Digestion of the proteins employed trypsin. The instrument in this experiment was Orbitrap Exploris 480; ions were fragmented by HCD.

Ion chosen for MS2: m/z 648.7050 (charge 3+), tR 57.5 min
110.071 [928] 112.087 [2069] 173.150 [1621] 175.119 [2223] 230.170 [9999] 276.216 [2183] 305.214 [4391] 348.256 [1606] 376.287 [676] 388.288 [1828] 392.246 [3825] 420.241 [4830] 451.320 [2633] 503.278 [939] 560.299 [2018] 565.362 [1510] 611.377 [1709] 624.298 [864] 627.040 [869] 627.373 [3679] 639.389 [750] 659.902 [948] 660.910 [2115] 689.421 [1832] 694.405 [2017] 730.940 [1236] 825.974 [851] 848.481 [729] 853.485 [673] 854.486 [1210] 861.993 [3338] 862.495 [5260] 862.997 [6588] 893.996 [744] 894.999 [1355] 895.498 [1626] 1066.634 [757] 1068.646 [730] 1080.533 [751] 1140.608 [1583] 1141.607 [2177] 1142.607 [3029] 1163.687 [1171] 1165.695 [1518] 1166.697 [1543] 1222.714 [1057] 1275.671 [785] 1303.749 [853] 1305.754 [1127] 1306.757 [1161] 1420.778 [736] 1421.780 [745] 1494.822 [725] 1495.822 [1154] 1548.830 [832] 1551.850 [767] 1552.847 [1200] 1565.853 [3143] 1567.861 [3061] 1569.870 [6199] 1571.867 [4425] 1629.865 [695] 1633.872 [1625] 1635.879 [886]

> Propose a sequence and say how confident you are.
(+304.21)-DM(+15.99)GPPK(+304.21)ENK(+304.21) (secure, 99%)

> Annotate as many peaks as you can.
420.241 is b1; 305.214 is cleaved tag; 392.246 is a1; 627.373 is prec-CH4SO^3+; 451.320 is y1; 660.910 is y6^2+; 560.299 is b3-CH4SO; 694.405 is y3; 689.421 is y7^2+; 565.362 is y2; 503.278 is b2-CH4SO; 624.298 is b3

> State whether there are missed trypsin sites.
1 missed: after K6.